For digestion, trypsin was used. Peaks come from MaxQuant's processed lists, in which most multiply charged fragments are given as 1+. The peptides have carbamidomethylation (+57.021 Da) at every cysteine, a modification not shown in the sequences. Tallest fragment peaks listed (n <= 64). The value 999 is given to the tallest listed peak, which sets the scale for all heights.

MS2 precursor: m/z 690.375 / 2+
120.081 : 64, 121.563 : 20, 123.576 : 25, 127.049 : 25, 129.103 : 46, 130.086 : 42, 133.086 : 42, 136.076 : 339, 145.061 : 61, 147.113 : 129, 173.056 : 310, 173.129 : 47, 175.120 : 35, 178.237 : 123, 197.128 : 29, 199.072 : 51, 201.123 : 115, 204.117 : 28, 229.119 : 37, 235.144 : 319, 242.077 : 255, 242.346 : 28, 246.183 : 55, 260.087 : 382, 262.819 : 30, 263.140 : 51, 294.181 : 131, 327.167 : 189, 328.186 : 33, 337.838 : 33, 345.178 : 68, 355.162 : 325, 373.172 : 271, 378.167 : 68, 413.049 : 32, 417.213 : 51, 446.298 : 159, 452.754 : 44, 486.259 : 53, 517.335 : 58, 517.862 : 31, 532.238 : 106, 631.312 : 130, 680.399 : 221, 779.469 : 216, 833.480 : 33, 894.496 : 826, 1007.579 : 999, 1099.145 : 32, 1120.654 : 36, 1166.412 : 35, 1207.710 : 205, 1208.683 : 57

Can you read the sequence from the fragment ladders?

With a charge of 2+, the precursor at m/z 690.375 amounts to 1378.735 Da as a neutral molecule.

y ladder (C-terminus first), start = water + proton (19.018):
y1 147.113: +128.095 = K
y2 246.183: +99.070 = V
y4 446.298: +200.115 = a gap that fits L/I + S, or T + V (order open)
y5 517.335: +71.037 = A
y6 680.399: +163.064 = Y
y7 779.469: +99.070 = V
y8 894.496: +115.027 = D
y9 1007.579: +113.083 = L/I
y10 1120.654: +113.075 = L/I
Final y -> MH+: 259.09 = a gap that fits C(+57.02) + V, or M + Q (order open)

Take a proton (1.007) as the start and read the b series from the N-terminus:
b? 173.056: +172.049 = a gap that fits D + G (order open)
b? 260.087: +87.031 = S
b? 373.172: +113.085 = L/I
b? 486.259: +113.087 = L/I

Partial sequence: [gap 172.049]SLLDVYA[gap 200.115]VK. Any L could be I.

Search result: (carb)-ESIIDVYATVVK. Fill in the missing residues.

(carb)-E accounts for the 172.049 gap (calc. 172.048).
TV accounts for the 200.115 gap (calc. 200.116).
Total: 1378.734 Da calculated, 1378.735 Da from the precursor.

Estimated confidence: 90%
Fragment assignments: [(1007.58, "y9"), (894.50, "y8"), (260.09, "b2"), (136.08, "immonium Y"), (355.16, "b3-H2O"), (235.14, "internal VY-CO"), (173.06, "b1"), (373.17, "b3"), (242.08, "b2-H2O"), (680.40, "y6"), (779.47, "y7"), (446.30, "y4"), (147.11, "y1"), (201.12, "internal SI"), (345.18, "a3"), (378.17, "internal DVY"), (145.06, "a1"), (517.34, "y5"), (246.18, "y2"), (486.26, "b4"), (263.14, "internal VY"), (173.13, "internal SI-CO"), (129.10, "y1-H2O"), (130.09, "y1-NH3"), (229.12, "internal ID"), (1120.65, "y10"), (328.19, "internal IDV")]